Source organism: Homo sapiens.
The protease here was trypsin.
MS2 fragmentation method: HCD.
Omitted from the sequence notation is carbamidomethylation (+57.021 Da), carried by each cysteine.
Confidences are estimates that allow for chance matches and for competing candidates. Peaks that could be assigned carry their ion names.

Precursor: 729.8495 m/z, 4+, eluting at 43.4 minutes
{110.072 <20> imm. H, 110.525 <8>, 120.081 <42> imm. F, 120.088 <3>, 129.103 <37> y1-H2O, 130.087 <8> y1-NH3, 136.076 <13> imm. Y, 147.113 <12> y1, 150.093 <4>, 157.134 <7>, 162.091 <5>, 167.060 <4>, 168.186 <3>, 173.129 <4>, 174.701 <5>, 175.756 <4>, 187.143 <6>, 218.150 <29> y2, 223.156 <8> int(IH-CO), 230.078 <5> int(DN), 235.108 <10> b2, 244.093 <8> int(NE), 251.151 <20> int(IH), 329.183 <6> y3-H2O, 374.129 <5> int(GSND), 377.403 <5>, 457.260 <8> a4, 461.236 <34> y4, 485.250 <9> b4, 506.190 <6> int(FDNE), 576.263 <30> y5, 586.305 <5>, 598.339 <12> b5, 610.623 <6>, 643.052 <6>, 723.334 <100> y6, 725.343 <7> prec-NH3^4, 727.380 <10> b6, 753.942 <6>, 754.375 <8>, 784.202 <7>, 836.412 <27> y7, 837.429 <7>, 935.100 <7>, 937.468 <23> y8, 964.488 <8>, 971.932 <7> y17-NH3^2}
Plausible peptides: {"FSIHIETKYEDNKGSNDTIFDNEAK picked at isotope +1": "probable, 90%"}
Mods: none
Share of listed intensity explained: 81%
Bonds covered: 11 of 24
From protein: Cytoplasmic phosphatidylinositol transfer protein 1 (PITPNC1, Q9UKF7)
Organism: Homo sapiens
Measured neutral mass: 2915.369 Da (M+1 peak)
Stretches of unproven order: F1-S2, I3-H4, T7-D17, N22-E23